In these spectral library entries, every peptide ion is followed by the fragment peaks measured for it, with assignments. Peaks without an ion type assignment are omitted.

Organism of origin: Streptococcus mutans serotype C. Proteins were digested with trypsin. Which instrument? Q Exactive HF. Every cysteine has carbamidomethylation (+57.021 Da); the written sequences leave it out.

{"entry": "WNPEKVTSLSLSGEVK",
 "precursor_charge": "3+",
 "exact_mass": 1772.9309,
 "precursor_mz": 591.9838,
 "mz": [129.10,130.09,147.11,159.09,246.18,284.10,301.13,341.14,355.20,432.24,454.27,519.28,632.36,719.39,832.47,919.50,1020.55,1119.63,1247.71],
 "ab": [100,20,26,73,20,62,19,5,16,16,16,29,17,52,7,16,36,27,8],
 "ion": ["y1-H2O","y1-NH3","y1","immonium W","y2","b2-NH3","b2","internal NPE","internal PEK","y4","internal PEKV","y5","y6","y7","y8","y9","y10","y11","y12"]}
Assignment confidence: firm, 99%